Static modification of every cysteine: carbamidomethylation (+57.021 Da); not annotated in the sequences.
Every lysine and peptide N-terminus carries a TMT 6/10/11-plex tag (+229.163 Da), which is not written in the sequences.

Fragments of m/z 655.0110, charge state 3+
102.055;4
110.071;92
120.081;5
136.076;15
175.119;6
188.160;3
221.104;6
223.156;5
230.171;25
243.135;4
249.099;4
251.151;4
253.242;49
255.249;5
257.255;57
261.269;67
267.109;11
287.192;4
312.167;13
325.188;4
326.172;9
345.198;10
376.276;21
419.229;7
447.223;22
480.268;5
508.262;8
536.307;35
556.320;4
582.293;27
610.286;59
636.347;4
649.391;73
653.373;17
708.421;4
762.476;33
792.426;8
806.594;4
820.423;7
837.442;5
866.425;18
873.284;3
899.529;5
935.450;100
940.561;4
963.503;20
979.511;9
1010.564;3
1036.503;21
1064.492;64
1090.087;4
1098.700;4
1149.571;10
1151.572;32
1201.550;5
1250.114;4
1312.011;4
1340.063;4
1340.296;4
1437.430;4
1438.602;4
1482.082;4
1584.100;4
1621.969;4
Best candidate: GCYPLDEHILCK (0.99)
Mods: only the fixed ones | Formula: C81[13C]8H141N19[15N]2O24S2 | Intensity explained: 61% | Bond coverage: 10 of 11 | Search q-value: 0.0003 | Species: Mytilus galloprovincialis | Precursor neutral mass: 1962.011 Da | Order not shown by the fragments: P4-L5
Peak annotations: 935.45 is b6+, 110.07 is immonium H, 649.39 is y3+, 1064.49 is b7+, 610.29 is b3+, 536.31 is y2+, 762.48 is y4+, 582.29 is a3+, 230.17 is intact tag, 447.22 is b2+, 376.28 is y1+, 1036.50 is a7+, 136.08 is immonium Y, 267.11 is int. EH, 326.17 is int. PLD, 792.43 is a5+, 820.42 is b5+, 419.23 is a2+, 223.16 is int. HI-CO, 1201.55 is b8+, 899.53 is y5+, 249.10 is int. EH-H2O, 102.06 is immonium E, 251.15 is int. HI, 287.19 is b1+, 1010.56 is y6-H2O+

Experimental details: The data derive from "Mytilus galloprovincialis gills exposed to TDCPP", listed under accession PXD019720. The sample originates from Mytilus galloprovincialis. Recorded for this sample: run type: fraction series; material: gills; mixed conditions: control, solvent control (acetone) and TDCPP 10 µg/L at 7 and 28 days; extract: high pH reversed-phase peptide fraction; fraction: fraction 4. enzyme=trypsin. Data acquired on LTQ Orbitrap Elite.